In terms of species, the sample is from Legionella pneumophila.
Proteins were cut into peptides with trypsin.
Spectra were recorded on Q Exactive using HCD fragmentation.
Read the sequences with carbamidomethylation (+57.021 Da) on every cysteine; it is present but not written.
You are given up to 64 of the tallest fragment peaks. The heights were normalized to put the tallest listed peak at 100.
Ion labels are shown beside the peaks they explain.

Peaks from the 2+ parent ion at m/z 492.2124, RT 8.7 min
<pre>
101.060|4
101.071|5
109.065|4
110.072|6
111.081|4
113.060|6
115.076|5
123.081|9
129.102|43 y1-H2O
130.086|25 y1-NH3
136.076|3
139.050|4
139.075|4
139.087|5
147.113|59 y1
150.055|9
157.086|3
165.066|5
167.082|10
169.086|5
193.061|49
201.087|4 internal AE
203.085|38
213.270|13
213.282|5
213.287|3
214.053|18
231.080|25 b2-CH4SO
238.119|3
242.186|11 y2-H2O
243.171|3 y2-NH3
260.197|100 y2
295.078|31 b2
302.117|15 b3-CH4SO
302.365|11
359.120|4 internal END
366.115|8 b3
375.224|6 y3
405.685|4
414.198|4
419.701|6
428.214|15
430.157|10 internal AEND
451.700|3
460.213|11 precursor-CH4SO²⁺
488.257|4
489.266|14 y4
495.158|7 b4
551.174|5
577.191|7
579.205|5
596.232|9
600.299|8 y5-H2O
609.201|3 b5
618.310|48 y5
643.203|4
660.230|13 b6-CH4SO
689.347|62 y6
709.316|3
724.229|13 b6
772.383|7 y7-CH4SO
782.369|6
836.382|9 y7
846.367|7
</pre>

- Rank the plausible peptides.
  M[Oxidation]M[Oxidation]AENDLK, 99%

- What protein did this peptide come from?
  Dihydrolipoyllysine-residue succinyltransferase component of 2-oxoglutarate dehydrogenase complex (C3928_03330, A0A2S6F615), residues 122 to 129 (other genes whose proteins hold it: 2).

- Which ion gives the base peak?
  m/z 260.197 is labelled y2, which refers to the last 2 residues (LK), charge 1+.

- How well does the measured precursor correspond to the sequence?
  m/z (calc) = 492.2123; error = +0.3 ppm.